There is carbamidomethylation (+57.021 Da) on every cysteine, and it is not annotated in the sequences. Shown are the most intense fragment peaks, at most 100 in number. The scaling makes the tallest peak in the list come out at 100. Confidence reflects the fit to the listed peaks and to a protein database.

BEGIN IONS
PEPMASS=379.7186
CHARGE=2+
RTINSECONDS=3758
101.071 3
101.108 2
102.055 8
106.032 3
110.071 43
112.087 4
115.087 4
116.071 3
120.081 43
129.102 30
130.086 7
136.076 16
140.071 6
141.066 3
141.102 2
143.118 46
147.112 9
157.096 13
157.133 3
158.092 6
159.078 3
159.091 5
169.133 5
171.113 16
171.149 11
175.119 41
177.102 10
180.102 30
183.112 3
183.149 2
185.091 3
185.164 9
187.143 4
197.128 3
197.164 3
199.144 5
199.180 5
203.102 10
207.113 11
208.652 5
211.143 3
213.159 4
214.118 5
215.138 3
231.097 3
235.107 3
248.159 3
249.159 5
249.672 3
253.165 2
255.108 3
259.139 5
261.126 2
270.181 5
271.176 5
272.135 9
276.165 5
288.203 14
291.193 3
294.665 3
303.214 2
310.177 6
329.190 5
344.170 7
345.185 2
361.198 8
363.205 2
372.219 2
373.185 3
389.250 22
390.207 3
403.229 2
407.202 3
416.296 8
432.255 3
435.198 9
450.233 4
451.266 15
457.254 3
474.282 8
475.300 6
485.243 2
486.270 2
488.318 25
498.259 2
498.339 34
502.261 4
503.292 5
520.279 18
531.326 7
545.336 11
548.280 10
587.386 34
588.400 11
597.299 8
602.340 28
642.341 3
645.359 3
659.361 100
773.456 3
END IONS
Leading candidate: VGGALWR
Conf.: firm
Could also be: none found
Monoisotopic mass: 757.4235 Da | Error: -1.1 ppm | Intensity explained: 27% | Bond coverage: 6 of 6 | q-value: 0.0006 | Protein: Laminin subunit alpha-4 (Lama4, P97927) | Species: Mus musculus
Ions assigned: 112.09 = imm. R-NH3; 129.10 = a2; 157.10 = b2; 158.09 = y1-NH3; 159.09 = imm. W; 175.12 = y1; 214.12 = b3; 344.17 = y2-NH3; 361.20 = y2; 457.25 = y3-NH3; 474.28 = y3; 602.34 = y5; 642.34 = y6-NH3; 659.36 = y6

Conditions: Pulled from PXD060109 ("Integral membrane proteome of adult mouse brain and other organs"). Species: Mus musculus. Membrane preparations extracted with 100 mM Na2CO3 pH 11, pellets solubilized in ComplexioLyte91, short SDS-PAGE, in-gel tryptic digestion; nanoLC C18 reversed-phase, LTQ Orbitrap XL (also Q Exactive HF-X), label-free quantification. Recorded for this sample: genotype: wild type; material: lung; extract: integral membrane fraction (carbonate-extracted); time: adult. Proteins were proteolysed with trypsin.